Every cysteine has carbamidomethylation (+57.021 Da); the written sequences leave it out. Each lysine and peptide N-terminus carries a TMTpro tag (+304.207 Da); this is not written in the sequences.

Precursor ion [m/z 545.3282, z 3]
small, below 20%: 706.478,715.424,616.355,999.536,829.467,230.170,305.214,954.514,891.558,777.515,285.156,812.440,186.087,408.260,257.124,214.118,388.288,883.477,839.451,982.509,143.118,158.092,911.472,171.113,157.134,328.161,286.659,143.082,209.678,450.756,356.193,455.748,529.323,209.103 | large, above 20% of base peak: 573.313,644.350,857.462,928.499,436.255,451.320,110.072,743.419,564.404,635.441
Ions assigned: 451.320 [y1 +K], 564.404 [y2 +L], 635.441 [y3 +A], 706.478 [y4 +A], 777.515 [y5 +A], 891.558 [y6 +N], 436.255 [b1 +M], 573.313 [b2 +H], 644.350 [b3 +A], 743.419 [b4 +V], 857.462 [b5 +N], 928.499 [b6 +A], 999.536 [b7 +A], 839.451 [b5-H2O], 911.472 [b6-NH3], 455.748 [b6-H2O++], 982.509 [b7-NH3], 408.260 [a1], 616.355 [a3], 715.424 [a4], 829.467 [a5], 143.082 [int(AA)], 143.118 [int(AV-CO)], 158.092 [int(NA-CO)], 171.113 [int(AV)], 186.087 [int(NA)], 209.103 [int(HA)], 214.118 [int(VN)], 257.124 [int(NAA)], 285.156 [int(AVN)], 328.161 [int(NAAA)], 356.193 [int(AVNA)], 110.072 [H immonium], 305.214 [intact tag]
Best match: MHAVNAAALK (99%)
Mods: only the fixed ones; Calculated monoisotopic mass: 1632.9631 Da; Precursor error: -0.2 ppm; Explained intensity: 95%; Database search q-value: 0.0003; Protein match: Spectrin beta chain, erythrocytic-like (LOC103067093, A0A9F2WA83); Residues: 305-314; Species: Python bivittatus; Precursor neutral mass: 1632.963 Da

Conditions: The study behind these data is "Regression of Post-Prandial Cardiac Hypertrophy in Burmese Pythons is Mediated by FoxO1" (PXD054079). Taxonomy: Python bivittatus. Sample conditions: material: heart ventricle tissue; mixed: pooled feeding timepoints (TMT multiplex). The digestion used trypsin. Spectrometer: Q Exactive HF-X. Charge deconvolution was applied to those fragments whose charge was readable.